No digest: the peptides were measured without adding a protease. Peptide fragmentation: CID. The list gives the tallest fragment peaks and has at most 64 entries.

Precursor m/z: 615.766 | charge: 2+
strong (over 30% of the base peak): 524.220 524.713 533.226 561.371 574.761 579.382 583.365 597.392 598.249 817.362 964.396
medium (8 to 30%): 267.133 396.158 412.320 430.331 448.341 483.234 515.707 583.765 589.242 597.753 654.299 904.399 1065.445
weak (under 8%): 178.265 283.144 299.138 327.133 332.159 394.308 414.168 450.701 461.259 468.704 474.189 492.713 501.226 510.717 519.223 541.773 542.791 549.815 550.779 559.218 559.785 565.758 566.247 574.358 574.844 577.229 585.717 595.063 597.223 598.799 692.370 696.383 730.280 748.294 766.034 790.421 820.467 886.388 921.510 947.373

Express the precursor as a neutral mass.
The value is 1229.517 Da, the product of (m/z − 1.00728) and 2.

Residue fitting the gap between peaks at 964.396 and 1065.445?
The gap comes to 101.049. The residue that fits is threonine (T), residue mass 101.048.

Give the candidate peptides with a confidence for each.
YYRGNYM[Oxidation]TF
How sure: almost certain, 99%

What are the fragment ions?
267.133 -> y2, 299.138 -> a2, 327.133 -> b2, 396.158 -> y3-H2O, 414.168 -> y3, 474.189 -> b7-NH3^2+, 483.234 -> b3, 524.220 -> b8-H2O^2+, 524.713 -> b8-NH3^2+, 533.226 -> b8^2+, 559.218 -> y4-H2O, 577.229 -> y4, 583.765 -> p-CH4SO^2+, 654.299 -> b5, 730.280 -> y6-H2O, 748.294 -> y6, 817.362 -> b6, 886.388 -> y7-H2O, 904.399 -> y7, 947.373 -> b7-NH3, 964.396 -> b7, 1065.445 -> b8

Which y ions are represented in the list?
y2, y3, y4, y6 and y7.

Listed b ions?
b2, b3, b5, b6, b7 and b8.

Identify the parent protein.
ATP-binding cassette sub-family F member 1 (ABCF1, Q8NE71), residues 528 to 536.